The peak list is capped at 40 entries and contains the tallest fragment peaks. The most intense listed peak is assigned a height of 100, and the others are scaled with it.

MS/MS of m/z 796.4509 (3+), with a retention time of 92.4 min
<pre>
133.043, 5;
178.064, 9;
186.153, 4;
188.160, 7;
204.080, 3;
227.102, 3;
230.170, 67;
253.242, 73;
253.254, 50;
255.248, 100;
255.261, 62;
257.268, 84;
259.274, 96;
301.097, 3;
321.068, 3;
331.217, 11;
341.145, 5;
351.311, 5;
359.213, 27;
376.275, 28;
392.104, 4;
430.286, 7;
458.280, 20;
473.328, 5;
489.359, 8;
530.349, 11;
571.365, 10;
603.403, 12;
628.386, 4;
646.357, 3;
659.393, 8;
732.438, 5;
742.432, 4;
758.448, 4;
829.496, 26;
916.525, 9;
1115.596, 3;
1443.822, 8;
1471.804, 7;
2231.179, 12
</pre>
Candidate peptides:
1. [+229.1629]-EVLGNK[+229.1629]ENESPENIK[+229.1629] - near certain
Matched intensity: 32%
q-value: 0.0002
Residues the ladder does not order: K6-E9
Matched peaks:
whole tag 230.17
a1 331.22
internal PEN 341.15
b1 359.21
y1 376.28
a2 430.29
b2 458.28
y2 489.36
b3 571.37
y3 603.40
b4 628.39
y4 732.44
b5 742.43
y5 829.50
y6 916.53
a9 1443.82
b9 1471.80

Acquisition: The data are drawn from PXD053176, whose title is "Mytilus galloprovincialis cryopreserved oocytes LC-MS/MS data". The sample was prepared from Mytilus galloprovincialis. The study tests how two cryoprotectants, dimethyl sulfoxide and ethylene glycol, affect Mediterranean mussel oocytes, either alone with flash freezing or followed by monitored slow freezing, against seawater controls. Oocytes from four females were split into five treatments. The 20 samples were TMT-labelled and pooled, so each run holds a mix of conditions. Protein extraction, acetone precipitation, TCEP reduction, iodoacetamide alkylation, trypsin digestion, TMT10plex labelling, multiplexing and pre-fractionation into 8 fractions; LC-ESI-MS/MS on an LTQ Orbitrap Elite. The proteins underwent trypsin digestion. The data come from LTQ Orbitrap Elite.